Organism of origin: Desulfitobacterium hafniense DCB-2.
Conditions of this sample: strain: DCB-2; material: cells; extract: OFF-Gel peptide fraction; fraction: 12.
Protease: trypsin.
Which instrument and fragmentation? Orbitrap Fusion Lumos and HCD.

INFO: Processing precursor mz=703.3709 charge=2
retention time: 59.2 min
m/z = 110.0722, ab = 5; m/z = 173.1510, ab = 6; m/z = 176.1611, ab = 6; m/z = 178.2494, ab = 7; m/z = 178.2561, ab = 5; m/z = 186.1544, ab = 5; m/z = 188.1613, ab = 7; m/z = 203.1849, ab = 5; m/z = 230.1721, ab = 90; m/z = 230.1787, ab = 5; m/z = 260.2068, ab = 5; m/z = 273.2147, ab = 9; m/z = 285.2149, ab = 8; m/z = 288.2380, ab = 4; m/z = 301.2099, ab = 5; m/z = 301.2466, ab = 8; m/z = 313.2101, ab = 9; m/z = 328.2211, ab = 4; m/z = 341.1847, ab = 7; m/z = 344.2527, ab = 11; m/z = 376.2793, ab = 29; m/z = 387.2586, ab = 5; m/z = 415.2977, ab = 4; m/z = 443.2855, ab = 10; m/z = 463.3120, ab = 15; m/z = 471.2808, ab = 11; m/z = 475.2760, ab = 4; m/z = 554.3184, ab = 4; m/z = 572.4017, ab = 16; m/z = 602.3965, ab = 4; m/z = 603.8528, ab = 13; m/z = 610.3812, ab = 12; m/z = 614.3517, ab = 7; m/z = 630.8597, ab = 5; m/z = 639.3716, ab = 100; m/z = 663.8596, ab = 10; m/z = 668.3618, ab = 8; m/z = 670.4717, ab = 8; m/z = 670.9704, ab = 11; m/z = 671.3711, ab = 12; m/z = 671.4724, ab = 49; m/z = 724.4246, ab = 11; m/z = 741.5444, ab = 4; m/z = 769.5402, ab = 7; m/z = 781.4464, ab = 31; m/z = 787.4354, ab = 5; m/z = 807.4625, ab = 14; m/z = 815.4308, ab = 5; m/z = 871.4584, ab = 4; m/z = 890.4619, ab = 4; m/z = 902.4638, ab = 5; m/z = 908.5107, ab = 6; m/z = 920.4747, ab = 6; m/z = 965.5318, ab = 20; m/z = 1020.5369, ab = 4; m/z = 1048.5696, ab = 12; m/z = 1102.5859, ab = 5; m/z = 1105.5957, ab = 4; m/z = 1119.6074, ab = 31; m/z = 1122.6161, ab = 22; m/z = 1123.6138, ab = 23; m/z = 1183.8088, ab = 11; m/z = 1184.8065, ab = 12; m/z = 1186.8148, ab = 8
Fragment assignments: y1 = 376.28 | y2 = 463.31 | y3 = 610.38 | y4 = 724.42 | y5 = 871.46 | y5-64 = 807.46 | y6-64 = 908.51 | y7-64 = 965.53 | b3-64 = 471.28 | precursor-64^2 = 671.37 | whole tag = 230.17
Ranked matches:
- [TMT6plex]-M[Oxidation]GTM[Oxidation]NFSK[TMT6plex]: fairly high, 90%
Formula: C54[13C]8H102N12[15N]2O18S2 | Calculated mass: 1404.7147 Da | Precursor mass error: +8.9 ppm | Share of listed intensity explained: 28% | Backbone bonds with an ion: 5 of 7 | Residues the ladder does not order: M1-T3